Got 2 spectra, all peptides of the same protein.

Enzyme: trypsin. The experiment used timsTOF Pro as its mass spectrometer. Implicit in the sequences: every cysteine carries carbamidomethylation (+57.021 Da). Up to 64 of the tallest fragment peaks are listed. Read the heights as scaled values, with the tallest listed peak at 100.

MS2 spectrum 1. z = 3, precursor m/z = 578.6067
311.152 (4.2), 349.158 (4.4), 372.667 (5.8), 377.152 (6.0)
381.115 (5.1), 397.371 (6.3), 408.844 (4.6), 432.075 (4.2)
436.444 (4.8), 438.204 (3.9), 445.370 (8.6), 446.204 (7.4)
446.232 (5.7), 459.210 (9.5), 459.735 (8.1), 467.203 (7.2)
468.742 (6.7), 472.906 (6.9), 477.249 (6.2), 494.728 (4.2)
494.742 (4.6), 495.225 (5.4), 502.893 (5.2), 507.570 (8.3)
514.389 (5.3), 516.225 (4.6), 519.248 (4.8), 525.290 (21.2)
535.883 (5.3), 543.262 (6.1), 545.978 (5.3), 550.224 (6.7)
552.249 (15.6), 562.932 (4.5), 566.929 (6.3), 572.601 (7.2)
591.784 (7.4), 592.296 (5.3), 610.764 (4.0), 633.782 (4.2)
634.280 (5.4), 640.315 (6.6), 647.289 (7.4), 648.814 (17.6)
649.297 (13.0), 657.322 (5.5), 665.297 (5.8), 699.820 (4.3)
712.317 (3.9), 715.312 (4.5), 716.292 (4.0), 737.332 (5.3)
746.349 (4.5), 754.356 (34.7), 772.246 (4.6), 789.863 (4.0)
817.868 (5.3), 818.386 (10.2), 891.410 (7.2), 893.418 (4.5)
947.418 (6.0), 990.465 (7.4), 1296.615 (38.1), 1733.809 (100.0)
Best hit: VGGSHGGPPPHGGDGHVGR
Confidence: almost certain, 99%
Explained peaks: 349.158 [internal-HGGP], 438.204 [b5], 446.204 [y9(2+)], 494.742 [y10(2+)], 495.225 [b6], 507.570 [y16(3+)], 519.248 [b12(2+)], 525.290 [y5], 543.262 [y11(2+)], 552.249 [b7], 572.601 [p-H2O(3+)], 591.784 [y12(2+)], 633.782 [b15(2+)], 634.280 [b15(2+) isotope], 640.315 [y6], 648.814 [y14(2+)], 649.297 [b8], 737.332 [y8-NH3], 746.349 [b9], 754.356 [y8], 817.868 [y18(2+)], 891.410 [y9], 1296.615 [y14], 1733.809 [p]

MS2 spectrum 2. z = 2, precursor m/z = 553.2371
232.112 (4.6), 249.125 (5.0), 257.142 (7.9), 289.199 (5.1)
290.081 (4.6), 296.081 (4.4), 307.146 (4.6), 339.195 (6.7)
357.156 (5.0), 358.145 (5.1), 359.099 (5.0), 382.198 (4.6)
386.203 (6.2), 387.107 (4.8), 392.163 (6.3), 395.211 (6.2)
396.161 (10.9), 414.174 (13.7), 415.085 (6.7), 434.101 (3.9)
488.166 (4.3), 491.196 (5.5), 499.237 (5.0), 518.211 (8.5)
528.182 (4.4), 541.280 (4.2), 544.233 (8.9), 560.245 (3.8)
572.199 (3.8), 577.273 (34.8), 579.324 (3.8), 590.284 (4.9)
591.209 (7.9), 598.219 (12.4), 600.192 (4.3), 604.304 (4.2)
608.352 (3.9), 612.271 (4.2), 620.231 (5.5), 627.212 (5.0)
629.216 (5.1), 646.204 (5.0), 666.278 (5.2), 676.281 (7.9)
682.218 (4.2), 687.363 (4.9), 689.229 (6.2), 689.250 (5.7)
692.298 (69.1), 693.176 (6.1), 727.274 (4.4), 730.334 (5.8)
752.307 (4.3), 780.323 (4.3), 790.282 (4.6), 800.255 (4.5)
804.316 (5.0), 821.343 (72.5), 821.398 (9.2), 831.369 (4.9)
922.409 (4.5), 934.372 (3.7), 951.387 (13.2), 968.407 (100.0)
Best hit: HFEDCEIR
Confidence: almost certain, 99%
Explained peaks: 290.081 [internal-CE], 396.161 [b3-H2O], 414.174 [b3], 544.233 [p-H2O(2+)], 560.245 [y4-NH3], 577.273 [y4], 689.229 [b5], 692.298 [y5], 800.255 [b6-H2O], 804.316 [y6-NH3], 821.343 [y6], 951.387 [y7-NH3], 968.407 [y7]

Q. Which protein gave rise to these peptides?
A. Alpha-2-HS-glycoprotein-like (LOC116058870, A0A8D0AE30, Sander lucioperca).

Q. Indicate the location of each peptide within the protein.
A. HFEDCEIR (91-98), VGGSHGGPPPHGGDGHVGR (343-361).

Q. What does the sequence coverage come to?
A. 27 of 421 residues covered (6%).